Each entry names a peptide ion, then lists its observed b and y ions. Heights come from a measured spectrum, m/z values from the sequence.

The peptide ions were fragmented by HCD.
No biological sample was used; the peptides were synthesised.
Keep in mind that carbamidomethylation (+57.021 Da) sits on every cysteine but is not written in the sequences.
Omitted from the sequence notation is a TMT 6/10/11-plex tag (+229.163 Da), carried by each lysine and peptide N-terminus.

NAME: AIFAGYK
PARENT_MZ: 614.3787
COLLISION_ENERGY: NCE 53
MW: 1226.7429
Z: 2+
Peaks
814.466 2 (y5)
689.418 2 (b5)
667.398 5 (y4)
632.397 3 (b4)
596.361 5 (y3)
561.360 14 (b3)
539.339 3 (y2)
414.291 35 (b2)
376.276 15 (y1)
301.207 100 (b1)
$$$$

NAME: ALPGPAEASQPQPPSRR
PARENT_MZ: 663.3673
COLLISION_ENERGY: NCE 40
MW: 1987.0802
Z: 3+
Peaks
1420.729 1 (y13)
1252.639 1 (y11)
1151.626 8 (b10)
1123.597 6 (y10)
1052.560 4 (y9)
1023.567 10 (b9)
965.528 2 (y8)
936.535 10 (b8)
907.492 5 (b16^2)
865.498 22 (b7)
844.447 7 (y16^2)
837.469 30 (y7)
787.905 37 (y15^2)
740.416 4 (y6)
739.379 7 (y14^2)
736.456 26 (b6)
710.868 6 (y13^2)
662.342 2 (y12^2)
626.823 2 (y11^2)
612.358 30 (y5)
568.366 100 (b4)
562.302 14 (y10^2)
526.783 4 (y9^2)
515.305 7 (y4)
511.344 3 (b3)
483.267 1 (y8^2)
419.238 18 (y7^2)
418.252 1 (y3)
414.291 74 (b2)
370.712 1 (y6^2)
331.220 1 (y2)
306.682 22 (y5^2)
301.207 55 (b1)
258.156 3 (y4^2)
175.119 37 (y1)
$$$$

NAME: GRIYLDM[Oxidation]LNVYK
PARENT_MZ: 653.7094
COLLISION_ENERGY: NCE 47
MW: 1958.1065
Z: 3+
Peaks
1240.681 1 (y8)
947.551 18 (b6)
865.534 2 (y5)
832.524 3 (b5)
792.426 4 (b11^2)
752.450 9 (y4)
719.440 5 (b4)
661.360 2 (b9^2)
638.407 12 (y3)
620.844 1 (y8^2)
556.377 2 (b3)
547.797 2 (b7^2)
539.339 80 (y2)
474.279 100 (b6^2)
443.293 6 (b2)
416.766 5 (b5^2)
376.276 48 (y1)
360.224 7 (b4^2)
287.192 4 (b1)
278.692 3 (b3^2)
222.150 17 (b2^2)
$$$$